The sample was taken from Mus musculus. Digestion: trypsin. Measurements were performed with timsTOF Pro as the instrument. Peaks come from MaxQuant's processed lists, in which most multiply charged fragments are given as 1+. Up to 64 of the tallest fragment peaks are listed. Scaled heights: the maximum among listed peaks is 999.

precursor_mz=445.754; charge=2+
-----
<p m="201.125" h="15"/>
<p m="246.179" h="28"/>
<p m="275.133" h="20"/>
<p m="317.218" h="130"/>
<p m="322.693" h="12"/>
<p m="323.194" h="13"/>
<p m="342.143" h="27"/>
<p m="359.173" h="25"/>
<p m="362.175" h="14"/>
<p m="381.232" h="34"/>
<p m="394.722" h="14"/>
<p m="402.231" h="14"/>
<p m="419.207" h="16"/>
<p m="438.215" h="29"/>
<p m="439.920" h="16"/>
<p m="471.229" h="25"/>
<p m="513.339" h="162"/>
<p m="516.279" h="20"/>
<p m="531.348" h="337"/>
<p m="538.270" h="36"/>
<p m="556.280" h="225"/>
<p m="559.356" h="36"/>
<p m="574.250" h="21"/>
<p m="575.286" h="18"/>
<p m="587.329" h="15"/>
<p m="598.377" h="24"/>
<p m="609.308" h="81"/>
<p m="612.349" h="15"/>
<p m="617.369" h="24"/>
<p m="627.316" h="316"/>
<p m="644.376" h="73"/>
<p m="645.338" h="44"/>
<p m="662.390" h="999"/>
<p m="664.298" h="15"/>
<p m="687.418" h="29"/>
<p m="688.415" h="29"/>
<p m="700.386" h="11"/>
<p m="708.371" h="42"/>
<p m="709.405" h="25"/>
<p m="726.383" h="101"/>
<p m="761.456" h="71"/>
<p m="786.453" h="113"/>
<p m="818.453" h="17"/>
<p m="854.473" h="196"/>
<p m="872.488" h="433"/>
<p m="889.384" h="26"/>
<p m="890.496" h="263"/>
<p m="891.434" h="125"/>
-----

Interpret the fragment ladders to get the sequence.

With m/z 445.754 and charge 2+, the precursor has a neutral mass of 889.493 Da.

Take water plus a proton (19.018) as the start and read the y series from the C-terminus:
y2 246.179: +227.161 = possibly K + V
y3 317.218: +71.039 = A
y(n) 531.348: +214.130 = possibly L/I + T
y(n) 662.390: +131.042 = M
y(n) 761.456: +99.066 = V
Delta (MH+ - last y): 129.04 = E

Putting the steps together: EVM(214.130 Da)A(227.161 Da). This is not a full sequence.

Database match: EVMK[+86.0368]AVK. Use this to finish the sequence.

K[+86.0368] weighs 214.132, for the gap of 214.130.
VK weighs 227.163, for the gap of 227.161.
Whole peptide: calculated 889.494 Da, measured 889.493.

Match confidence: 90%
Explained peaks: y2+ (246.179); y3+ (317.218); y4+ (531.348); y5+ (662.390); y6+ (761.456); y6++ (381.232); y4-H2O+ (513.339); b3-H2O+ (342.143); b4-H2O+ (556.280); b5-H2O+ (627.316); b6-H2O+ (726.383); a2+ (201.125); prec+ (890.496)